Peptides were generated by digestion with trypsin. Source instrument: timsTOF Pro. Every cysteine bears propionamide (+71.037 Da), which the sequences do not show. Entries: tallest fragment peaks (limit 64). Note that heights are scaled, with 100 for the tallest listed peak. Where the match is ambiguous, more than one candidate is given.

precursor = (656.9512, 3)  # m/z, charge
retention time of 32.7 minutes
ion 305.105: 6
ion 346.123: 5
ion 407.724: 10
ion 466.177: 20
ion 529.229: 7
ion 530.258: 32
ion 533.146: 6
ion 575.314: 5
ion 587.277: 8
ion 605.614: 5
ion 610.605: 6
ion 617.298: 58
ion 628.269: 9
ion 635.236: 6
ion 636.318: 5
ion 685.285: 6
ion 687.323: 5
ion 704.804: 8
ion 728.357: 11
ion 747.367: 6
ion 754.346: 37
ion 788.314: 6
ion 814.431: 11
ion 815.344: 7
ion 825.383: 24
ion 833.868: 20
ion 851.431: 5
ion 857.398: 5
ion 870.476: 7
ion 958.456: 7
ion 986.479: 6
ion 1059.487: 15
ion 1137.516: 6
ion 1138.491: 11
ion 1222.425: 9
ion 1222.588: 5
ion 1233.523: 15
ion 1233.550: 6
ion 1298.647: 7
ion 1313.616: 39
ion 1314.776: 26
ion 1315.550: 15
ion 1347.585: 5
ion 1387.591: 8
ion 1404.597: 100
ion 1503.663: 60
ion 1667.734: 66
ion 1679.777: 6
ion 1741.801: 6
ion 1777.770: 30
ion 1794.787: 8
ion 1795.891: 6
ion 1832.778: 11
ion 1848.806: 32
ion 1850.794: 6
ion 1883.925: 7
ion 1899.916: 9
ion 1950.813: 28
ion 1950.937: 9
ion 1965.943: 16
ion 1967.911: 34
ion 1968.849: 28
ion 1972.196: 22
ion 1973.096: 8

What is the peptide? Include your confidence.
CQYVGNCSFAHSPEER (almost certain, 99%)

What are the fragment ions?
y4: 530.258
y5: 617.298
y6: 754.346
y7: 825.383
y9: 1059.487
y10: 1233.523
y11: 1347.585
y12: 1404.597
y13: 1503.663
y14^2: 833.868
y15: 1794.787
b3: 466.177
y15-NH3: 1777.770

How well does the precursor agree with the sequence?
A theoretical m/z of 656.9491 puts the error at +3.2 ppm.